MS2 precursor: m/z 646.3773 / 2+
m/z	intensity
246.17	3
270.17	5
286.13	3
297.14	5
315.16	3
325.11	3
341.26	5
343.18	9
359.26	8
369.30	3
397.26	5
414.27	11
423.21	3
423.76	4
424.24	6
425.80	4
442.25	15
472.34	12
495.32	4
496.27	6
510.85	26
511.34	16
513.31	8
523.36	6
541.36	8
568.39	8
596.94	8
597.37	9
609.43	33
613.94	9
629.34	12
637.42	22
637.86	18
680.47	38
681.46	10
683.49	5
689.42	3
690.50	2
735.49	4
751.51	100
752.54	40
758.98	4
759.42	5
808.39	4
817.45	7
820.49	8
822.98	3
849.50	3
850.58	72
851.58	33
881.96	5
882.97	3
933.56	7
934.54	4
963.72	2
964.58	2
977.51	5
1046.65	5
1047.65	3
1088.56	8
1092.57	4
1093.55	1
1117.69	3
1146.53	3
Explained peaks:
246.17: y2 +AR
359.26: y3 +I
472.34: y4 +I
609.43: y5 +H
680.47: y6 +A
751.51: y7 +A
850.58: y8 +V
425.80: y8++
963.72: y9 +L
510.85: y10++ +G
568.39: y11++ +D
596.94: y12++ +G
442.25: b5
541.36: b6 +V
683.49: b8 +AA
820.49: b9 +H
933.56: b10 +I
1046.65: b11 +I
424.24: b5-H2O
523.36: b6-H2O
414.27: a5
513.31: a6
637.42: parent-H2O++
681.46: y6 iso1
752.54: y7 iso1
851.58: y8 iso1
934.54: b10 iso1
1047.65: b11 iso1
Suggested sequence: VGDGLVAAHIIAR, 99%
Formula: C57H98N18O16 | Error: -0.6 ppm | Cleavages seen: 11 of 12 | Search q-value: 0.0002 | Residues whose order the peaks leave open: A12-R13

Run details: Digestion was done with trypsin. Analysis was carried out on LTQ Orbitrap Elite. MS2 resolution: low (0.5 m/z tolerance).